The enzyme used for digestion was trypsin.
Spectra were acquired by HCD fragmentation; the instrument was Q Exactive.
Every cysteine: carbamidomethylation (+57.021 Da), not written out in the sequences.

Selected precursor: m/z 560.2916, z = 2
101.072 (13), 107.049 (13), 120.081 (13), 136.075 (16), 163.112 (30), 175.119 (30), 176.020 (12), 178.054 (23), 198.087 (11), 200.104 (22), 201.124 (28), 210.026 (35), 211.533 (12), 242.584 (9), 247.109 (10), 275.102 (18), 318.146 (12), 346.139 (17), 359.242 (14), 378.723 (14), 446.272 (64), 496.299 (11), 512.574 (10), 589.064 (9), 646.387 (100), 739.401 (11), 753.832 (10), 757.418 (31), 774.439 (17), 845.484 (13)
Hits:
1) (pyro)-QYAQSLSLAR	secure, 99%
Calculated mass: 1118.5720 Da; Mass error: -3.0 ppm; Intensity explained: 67%; Bond coverage: 6 of 9; Residues the ladder does not order: Q1-Y2, S5-L6, L8-A9
Peak annotations: 175.119: y1 | 359.242: y3 | 446.272: y4 | 646.387: y6 | 774.439: y7 | 845.484: y8 | 275.102: b2 | 346.139: b3 | 757.418: y7-17 | 378.723: y7-18(2+) | 247.109: a2 | 318.146: a3 | 200.104: internal-AQ | 201.124: internal-SL | 101.072: Imm-Q | 136.075: Imm-Y